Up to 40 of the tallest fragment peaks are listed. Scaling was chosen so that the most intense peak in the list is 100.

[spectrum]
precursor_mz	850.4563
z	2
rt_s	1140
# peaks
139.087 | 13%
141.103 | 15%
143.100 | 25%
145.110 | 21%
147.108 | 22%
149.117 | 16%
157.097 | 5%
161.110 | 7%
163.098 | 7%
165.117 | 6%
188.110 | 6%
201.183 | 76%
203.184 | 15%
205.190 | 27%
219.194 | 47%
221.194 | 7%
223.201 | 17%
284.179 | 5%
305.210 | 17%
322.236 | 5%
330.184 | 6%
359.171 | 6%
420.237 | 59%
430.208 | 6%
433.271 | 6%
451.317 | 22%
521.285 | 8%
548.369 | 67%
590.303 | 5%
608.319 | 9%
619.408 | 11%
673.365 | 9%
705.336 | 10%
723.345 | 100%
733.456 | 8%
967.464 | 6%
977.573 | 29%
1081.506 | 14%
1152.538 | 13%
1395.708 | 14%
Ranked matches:
  [iTRAQ8plex]-DTSDPFNAPK[iTRAQ8plex] | confident
Molecular formula: C61[13C]14H118N18[15N]2O24 | Calculated monoisotopic mass: 1698.9038 Da | Precursor mass error: -3.4 ppm | Intensity explained: 51% | Cleavages seen: 8 of 9 | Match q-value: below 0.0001 | Source protein: Epsin 1b (A0A3Q1GPI0) | Position in protein: 326-335 | Species: Acanthochromis polyacanthus
Peak annotations:
451.317  y1
548.369  y2
619.408  y3
733.456  y4
977.573  y6
420.237  b1
521.285  b2
608.319  b3
723.345  b4
967.464  b6
1081.506  b7
1152.538  b8
590.303  b3-H2O
705.336  b4-H2O
359.171  int. PFN
430.208  int. PFNA
305.210  whole tag

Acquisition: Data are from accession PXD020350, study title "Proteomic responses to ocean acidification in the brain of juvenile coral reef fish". The biological source of the sample is Acanthochromis polyacanthus. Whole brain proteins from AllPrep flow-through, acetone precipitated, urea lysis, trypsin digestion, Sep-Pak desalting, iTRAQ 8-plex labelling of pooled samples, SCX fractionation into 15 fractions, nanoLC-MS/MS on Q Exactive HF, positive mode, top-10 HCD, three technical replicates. Sample details: material: whole brain; time: juvenile, 5 weeks old; extract: protein, tryptic peptides, SCX fractionated; mixed channels: control and elevated CO2 (short-term, long-term, inter-generational) for sensitive and tolerant parental phenotypes. Digestion of the proteins employed trypsin. Measurements were performed with Q Exactive HF as the instrument.